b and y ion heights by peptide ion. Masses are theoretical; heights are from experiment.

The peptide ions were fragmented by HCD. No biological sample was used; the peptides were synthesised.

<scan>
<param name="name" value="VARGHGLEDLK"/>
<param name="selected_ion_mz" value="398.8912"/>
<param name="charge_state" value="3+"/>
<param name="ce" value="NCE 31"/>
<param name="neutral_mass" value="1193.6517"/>
<msms>
  <p mz="147.113" h="420" ion="y1"/>
  <p mz="171.113" h="90" ion="b2"/>
  <p mz="260.197" h="619" ion="y2"/>
  <p mz="261.151" h="200" ion="b5 2+"/>
  <p mz="289.662" h="509" ion="b6 2+"/>
  <p mz="327.214" h="30" ion="b3"/>
  <p mz="346.204" h="310" ion="b7 2+"/>
  <p mz="375.224" h="50" ion="y3"/>
  <p mz="384.235" h="30" ion="b4"/>
  <p mz="410.725" h="280" ion="b8 2+"/>
  <p mz="468.238" h="999" ion="b9 2+"/>
  <p mz="504.266" h="100" ion="y4"/>
  <p mz="512.780" h="20" ion="y9 2+"/>
  <p mz="521.294" h="220" ion="b5"/>
  <p mz="524.780" h="20" ion="b10 2+"/>
  <p mz="548.299" h="180" ion="y10 2+"/>
  <p mz="578.316" h="340" ion="b6"/>
  <p mz="617.350" h="40" ion="y5"/>
  <p mz="674.372" h="100" ion="y6"/>
  <p mz="691.400" h="50" ion="b7"/>
  <p mz="820.442" h="20" ion="b8"/>
  <p mz="935.469" h="100" ion="b9"/>
</msms>
</scan>

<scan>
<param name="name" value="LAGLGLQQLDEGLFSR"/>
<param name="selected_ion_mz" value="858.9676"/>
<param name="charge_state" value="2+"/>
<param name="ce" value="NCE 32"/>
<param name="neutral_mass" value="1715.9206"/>
<msms>
  <p mz="175.119" h="350" ion="y1"/>
  <p mz="185.128" h="390" ion="b2"/>
  <p mz="242.150" h="999" ion="b3"/>
  <p mz="262.151" h="150" ion="y2"/>
  <p mz="409.219" h="330" ion="y3"/>
  <p mz="412.255" h="310" ion="b5"/>
  <p mz="522.303" h="100" ion="y4"/>
  <p mz="525.340" h="140" ion="b6"/>
  <p mz="579.325" h="470" ion="y5"/>
  <p mz="708.367" h="569" ion="y6"/>
  <p mz="738.396" h="80" ion="y13 2+"/>
  <p mz="823.394" h="729" ion="y7"/>
  <p mz="936.479" h="669" ion="y8"/>
  <p mz="1064.537" h="869" ion="y9"/>
  <p mz="1192.596" h="869" ion="y10"/>
  <p mz="1305.680" h="240" ion="y11"/>
  <p mz="1362.701" h="909" ion="y12"/>
  <p mz="1532.807" h="170" ion="y14"/>
</msms>
</scan>

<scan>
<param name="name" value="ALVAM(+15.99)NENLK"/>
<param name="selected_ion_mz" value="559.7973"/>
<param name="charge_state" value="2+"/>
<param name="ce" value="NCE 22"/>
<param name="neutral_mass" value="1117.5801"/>
<msms>
  <p mz="147.113" h="70" ion="y1"/>
  <p mz="185.128" h="569" ion="b2"/>
  <p mz="260.197" h="30" ion="y2"/>
  <p mz="284.197" h="310" ion="b3"/>
  <p mz="355.234" h="80" ion="b4"/>
  <p mz="374.240" h="40" ion="y3"/>
  <p mz="382.684" h="30" ion="y6 2+"/>
  <p mz="418.203" h="100" ion="y7 2+"/>
  <p mz="467.737" h="999" ion="y8 2+"/>
  <p mz="502.269" h="40" ion="b5"/>
  <p mz="503.282" h="30" ion="y4"/>
  <p mz="524.279" h="90" ion="y9 2+"/>
  <p mz="617.325" h="100" ion="y5"/>
  <p mz="745.355" h="20" ion="b7"/>
  <p mz="764.361" h="190" ion="y6"/>
  <p mz="835.398" h="699" ion="y7"/>
  <p mz="859.398" h="10" ion="b8"/>
  <p mz="934.466" h="370" ion="y8"/>
  <p mz="972.482" h="40" ion="b9"/>
</msms>
</scan>

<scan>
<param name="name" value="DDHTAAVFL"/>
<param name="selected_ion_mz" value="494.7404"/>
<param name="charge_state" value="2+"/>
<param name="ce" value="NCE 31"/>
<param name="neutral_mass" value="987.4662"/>
<msms>
  <p mz="132.102" h="509" ion="y1"/>
  <p mz="279.170" h="689" ion="y2"/>
  <p mz="368.120" h="90" ion="b3"/>
  <p mz="469.168" h="160" ion="b4"/>
  <p mz="540.205" h="240" ion="b5"/>
  <p mz="611.242" h="999" ion="b6"/>
  <p mz="710.310" h="909" ion="b7"/>
  <p mz="857.379" h="170" ion="b8"/>
</msms>
</scan>

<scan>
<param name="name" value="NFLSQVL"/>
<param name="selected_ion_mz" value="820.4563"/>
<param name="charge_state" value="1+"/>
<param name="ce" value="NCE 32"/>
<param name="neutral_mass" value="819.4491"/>
<msms>
  <p mz="132.102" h="60" ion="y1"/>
  <p mz="231.170" h="80" ion="y2"/>
  <p mz="262.119" h="739" ion="b2"/>
  <p mz="359.229" h="40" ion="y3"/>
  <p mz="375.203" h="999" ion="b3"/>
  <p mz="462.235" h="210" ion="b4"/>
  <p mz="590.293" h="100" ion="b5"/>
  <p mz="689.362" h="120" ion="b6"/>
</msms>
</scan>

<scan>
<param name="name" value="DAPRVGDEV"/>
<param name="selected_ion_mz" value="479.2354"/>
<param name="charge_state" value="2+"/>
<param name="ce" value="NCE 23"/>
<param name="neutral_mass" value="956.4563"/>
<msms>
  <p mz="118.086" h="220" ion="y1"/>
  <p mz="187.071" h="320" ion="b2"/>
  <p mz="247.129" h="20" ion="y2"/>
  <p mz="386.203" h="999" ion="y7 2+"/>
  <p mz="419.177" h="10" ion="y4"/>
  <p mz="420.696" h="80" ion="b8 2+"/>
  <p mz="421.722" h="30" ion="y8 2+"/>
  <p mz="440.225" h="40" ion="b4"/>
  <p mz="518.246" h="30" ion="y5"/>
  <p mz="539.294" h="60" ion="b5"/>
  <p mz="596.315" h="40" ion="b6"/>
  <p mz="674.347" h="40" ion="y6"/>
  <p mz="711.342" h="110" ion="b7"/>
  <p mz="771.400" h="879" ion="y7"/>
  <p mz="840.385" h="450" ion="b8"/>
</msms>
</scan>

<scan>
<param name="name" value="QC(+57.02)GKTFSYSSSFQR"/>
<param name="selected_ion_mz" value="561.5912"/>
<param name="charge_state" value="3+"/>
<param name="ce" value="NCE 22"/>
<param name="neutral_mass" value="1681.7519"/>
<msms>
  <p mz="175.119" h="30" ion="y1"/>
  <p mz="289.096" h="80" ion="b2"/>
  <p mz="303.178" h="80" ion="y2"/>
  <p mz="312.659" h="80" ion="y5 2+"/>
  <p mz="356.175" h="180" ion="y6 2+"/>
  <p mz="361.668" h="30" ion="b6 2+"/>
  <p mz="437.706" h="150" ion="y7 2+"/>
  <p mz="450.246" h="280" ion="y3"/>
  <p mz="481.222" h="40" ion="y8 2+"/>
  <p mz="486.716" h="100" ion="b8 2+"/>
  <p mz="530.232" h="100" ion="b9 2+"/>
  <p mz="537.278" h="519" ion="y4"/>
  <p mz="624.310" h="779" ion="y5"/>
  <p mz="697.839" h="460" ion="y12 2+"/>
  <p mz="711.342" h="999" ion="y6"/>
  <p mz="777.854" h="200" ion="y13 2+"/>
  <p mz="809.361" h="40" ion="b7"/>
  <p mz="874.405" h="230" ion="y7"/>
  <p mz="961.437" h="140" ion="y8"/>
  <p mz="972.424" h="30" ion="b8"/>
</msms>
</scan>

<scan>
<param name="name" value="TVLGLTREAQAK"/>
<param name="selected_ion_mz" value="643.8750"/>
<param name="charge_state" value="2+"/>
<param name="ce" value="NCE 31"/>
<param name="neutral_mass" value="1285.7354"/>
<msms>
  <p mz="147.113" h="307" ion="y1"/>
  <p mz="201.123" h="768" ion="b2"/>
  <p mz="218.150" h="269" ion="y2"/>
  <p mz="314.207" h="38" ion="b3"/>
  <p mz="371.229" h="77" ion="b4"/>
  <p mz="417.246" h="77" ion="y4"/>
  <p mz="487.275" h="192" ion="y9 2+"/>
  <p mz="535.304" h="115" ion="b10 2+"/>
  <p mz="543.817" h="999" ion="y10 2+"/>
  <p mz="593.351" h="115" ion="y11 2+"/>
  <p mz="702.389" h="38" ion="y6"/>
  <p mz="803.437" h="192" ion="y7"/>
  <p mz="870.504" h="115" ion="b8"/>
  <p mz="916.521" h="115" ion="y8"/>
  <p mz="941.541" h="154" ion="b9"/>
  <p mz="973.543" h="692" ion="y9"/>
  <p mz="1069.600" h="384" ion="b10"/>
  <p mz="1086.627" h="845" ion="y10"/>
  <p mz="1140.637" h="192" ion="b11"/>
</msms>
</scan>

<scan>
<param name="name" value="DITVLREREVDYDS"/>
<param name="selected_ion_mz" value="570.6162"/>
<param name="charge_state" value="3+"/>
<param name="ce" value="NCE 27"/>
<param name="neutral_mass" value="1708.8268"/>
<msms>
  <p mz="106.050" h="240" ion="y1"/>
  <p mz="221.077" h="70" ion="y2"/>
  <p mz="229.118" h="80" ion="b2"/>
  <p mz="330.166" h="10" ion="b3"/>
  <p mz="556.807" h="20" ion="b9 2+"/>
  <p mz="606.341" h="40" ion="b10 2+"/>
  <p mz="641.307" h="20" ion="y10 2+"/>
  <p mz="663.854" h="410" ion="b11 2+"/>
  <p mz="690.841" h="40" ion="y11 2+"/>
  <p mz="741.365" h="619" ion="y12 2+"/>
  <p mz="745.386" h="300" ion="b12 2+"/>
  <p mz="802.899" h="999" ion="b13 2+"/>
</msms>
</scan>

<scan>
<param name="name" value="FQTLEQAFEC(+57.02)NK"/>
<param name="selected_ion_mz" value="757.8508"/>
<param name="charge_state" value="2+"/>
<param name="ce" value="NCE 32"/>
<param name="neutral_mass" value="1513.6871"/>
<msms>
  <p mz="147.113" h="110" ion="y1"/>
  <p mz="261.156" h="170" ion="y2"/>
  <p mz="276.134" h="999" ion="b2"/>
  <p mz="377.182" h="340" ion="b3"/>
  <p mz="421.186" h="470" ion="y3"/>
  <p mz="550.229" h="410" ion="y4"/>
  <p mz="619.309" h="60" ion="b5"/>
  <p mz="684.317" h="20" ion="y11 2+"/>
  <p mz="697.297" h="539" ion="y5"/>
  <p mz="768.334" h="539" ion="y6"/>
  <p mz="818.404" h="20" ion="b7"/>
  <p mz="896.393" h="360" ion="y7"/>
  <p mz="1025.436" h="659" ion="y8"/>
  <p mz="1138.520" h="410" ion="y9"/>
  <p mz="1239.567" h="949" ion="y10"/>
</msms>
</scan>